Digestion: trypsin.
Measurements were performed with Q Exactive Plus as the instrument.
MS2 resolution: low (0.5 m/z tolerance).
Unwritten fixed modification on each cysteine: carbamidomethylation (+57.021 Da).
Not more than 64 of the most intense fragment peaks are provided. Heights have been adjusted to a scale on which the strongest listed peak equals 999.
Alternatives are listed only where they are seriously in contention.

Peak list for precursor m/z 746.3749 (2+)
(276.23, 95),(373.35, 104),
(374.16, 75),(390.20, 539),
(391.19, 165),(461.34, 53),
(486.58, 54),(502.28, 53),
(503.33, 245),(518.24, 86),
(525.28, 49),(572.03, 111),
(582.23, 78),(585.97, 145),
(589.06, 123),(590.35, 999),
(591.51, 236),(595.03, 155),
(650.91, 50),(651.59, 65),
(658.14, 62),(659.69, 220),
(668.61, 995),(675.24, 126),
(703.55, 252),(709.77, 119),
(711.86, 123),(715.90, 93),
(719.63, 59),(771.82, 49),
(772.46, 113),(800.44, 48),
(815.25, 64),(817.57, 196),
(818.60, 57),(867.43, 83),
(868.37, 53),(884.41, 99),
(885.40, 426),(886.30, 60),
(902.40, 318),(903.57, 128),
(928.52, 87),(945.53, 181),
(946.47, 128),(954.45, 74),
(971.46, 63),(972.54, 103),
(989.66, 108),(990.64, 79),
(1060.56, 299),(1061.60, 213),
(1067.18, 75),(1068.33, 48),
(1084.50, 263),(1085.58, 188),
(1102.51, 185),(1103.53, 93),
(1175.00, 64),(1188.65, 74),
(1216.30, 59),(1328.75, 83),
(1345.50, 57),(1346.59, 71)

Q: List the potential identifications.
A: GVFQDQNLSINEK - 0.99

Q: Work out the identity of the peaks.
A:
390.20 → y3 +NEK
503.33 → y4 +I
590.35 → y5 +S
703.55 → y6 +L
817.57 → y7 +N
945.53 → y8 +Q
1060.56 → y9 +D
595.03 → y10^2 +Q
668.61 → y11^2 +F
675.24 → b6
902.40 → b8 +NL
1102.51 → b10 +SI
800.44 → y7-NH3
928.52 → y8-NH3
585.97 → y10-H2O^2
884.41 → b8-H2O
885.40 → b8-NH3
971.46 → b9-H2O
972.54 → b9-NH3
1084.50 → b10-H2O
276.23 → y2 or a3
391.19 → y3 13C
591.51 → y5 13C
818.60 → y7 13C
886.30 → b8-NH3 13C
903.57 → b8 13C
946.47 → y8 13C
1061.60 → y9 13C
1103.53 → b10 13C

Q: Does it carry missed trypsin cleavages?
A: No site was missed.

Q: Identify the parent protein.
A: Copper transport protein CutJ (cutJ, C0SP95), residues 504 to 516.

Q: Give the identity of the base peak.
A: Ion y5 is the peak at m/z 590.35: the last 5 residues (SINEK), charge 1+.

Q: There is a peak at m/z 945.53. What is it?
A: m/z 945.53 is labelled y8, which refers to the last 8 residues (QNLSINEK), charge 1+.